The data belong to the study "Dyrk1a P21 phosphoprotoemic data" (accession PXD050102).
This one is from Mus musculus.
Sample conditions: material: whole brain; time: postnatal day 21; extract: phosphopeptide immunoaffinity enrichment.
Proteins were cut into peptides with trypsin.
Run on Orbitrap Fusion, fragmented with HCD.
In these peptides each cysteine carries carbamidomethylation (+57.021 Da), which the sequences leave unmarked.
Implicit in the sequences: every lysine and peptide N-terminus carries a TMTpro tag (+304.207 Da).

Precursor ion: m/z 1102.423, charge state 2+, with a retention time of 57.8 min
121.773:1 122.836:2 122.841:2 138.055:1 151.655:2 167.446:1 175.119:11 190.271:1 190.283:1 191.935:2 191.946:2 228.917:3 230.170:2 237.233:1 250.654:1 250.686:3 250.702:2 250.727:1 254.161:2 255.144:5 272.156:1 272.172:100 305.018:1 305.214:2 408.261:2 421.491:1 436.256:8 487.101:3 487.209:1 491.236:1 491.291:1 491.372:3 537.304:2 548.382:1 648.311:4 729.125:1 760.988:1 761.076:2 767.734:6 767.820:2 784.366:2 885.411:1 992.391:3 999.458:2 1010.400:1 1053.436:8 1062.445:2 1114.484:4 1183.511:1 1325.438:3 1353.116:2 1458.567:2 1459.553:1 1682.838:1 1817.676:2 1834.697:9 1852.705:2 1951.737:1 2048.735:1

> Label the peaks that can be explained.
175.119 y1, 254.161 y2-H2O, 255.144 y2-NH3, 272.172 y2, 305.214 cleaved tag, 408.261 a1, 436.256 b1, 537.304 b2, 648.311 y5, 784.366 b4, 885.411 b5, 992.391 y8-H3PO4, 999.458 b6, 1053.436 precursor-H3PO4 2+, 1114.484 b7, 1183.511 b8-H3PO4, 1458.567 b10-H3PO4, 1834.697 b13-H3PO4

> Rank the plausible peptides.
MTSCTNDS(ph)CDFNDPR [99%]

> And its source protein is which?
Phospholipid-transporting ATPase IB (Atp8a2, P98200), residues 428 to 442.

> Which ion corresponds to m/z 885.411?
The peak at m/z 885.411 is the ion b5, which here means the first 5 residues (MTSCT), charge 1+.

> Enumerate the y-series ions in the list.
y1, y2 and y5.